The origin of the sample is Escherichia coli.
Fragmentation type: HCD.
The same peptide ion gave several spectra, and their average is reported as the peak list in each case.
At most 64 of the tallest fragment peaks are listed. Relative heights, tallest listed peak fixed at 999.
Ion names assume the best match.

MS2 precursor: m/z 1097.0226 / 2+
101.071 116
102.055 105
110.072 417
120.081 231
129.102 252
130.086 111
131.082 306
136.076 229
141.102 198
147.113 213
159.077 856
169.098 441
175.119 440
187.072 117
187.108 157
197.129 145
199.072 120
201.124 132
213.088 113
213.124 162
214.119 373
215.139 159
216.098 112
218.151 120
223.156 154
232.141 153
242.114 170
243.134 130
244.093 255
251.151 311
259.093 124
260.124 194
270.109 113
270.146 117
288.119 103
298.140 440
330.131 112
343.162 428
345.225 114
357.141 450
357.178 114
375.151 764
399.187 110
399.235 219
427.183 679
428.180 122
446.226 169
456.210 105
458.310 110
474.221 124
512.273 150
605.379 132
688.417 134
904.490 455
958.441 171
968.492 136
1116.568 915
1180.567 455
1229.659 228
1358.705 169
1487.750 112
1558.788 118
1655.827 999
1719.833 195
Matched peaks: 175.119 [y1], 232.141 [y2], 345.225 [y3], 458.310 [y4], 605.379 [y5], 968.492 [y8], 1180.567 [y10], 1719.833 [y15], 159.077 [b2], 260.124 [b3], 375.151 [b4], 474.221 [b5], 688.417 [y6-CH4SO], 904.490 [y8-CH4SO], 1116.568 [y10-CH4SO], 1229.659 [y11-CH4SO], 1358.705 [y12-CH4SO], 1487.750 [y13-CH4SO], 1558.788 [y14-CH4SO], 1655.827 [y15-CH4SO], 242.114 [b3-H2O], 357.141 [b4-H2O], 456.210 [b5-H2O], 131.082 [a2], 446.226 [a5], 270.109 [ATD-H2O internal], 288.119 [ATD internal], 298.140 [PAE internal], 330.131 [AEE internal], 427.183 [PAEE internal], 102.055 [immonium E], 120.081 [immonium F], 428.180 [PAEE internal isotope]
Rank 1: SATDVPAEELPDSEM[Oxidation]FLLGR - 99%
Modifications: oxidation on M15
Intensity explained: 62%
Protein: ECA polysaccharide chain length modulation protein (wzzE, P0AG00)
Location: 242-261
Order taken from the database: S1-A2, P6-L10, P11-D12, S13-M15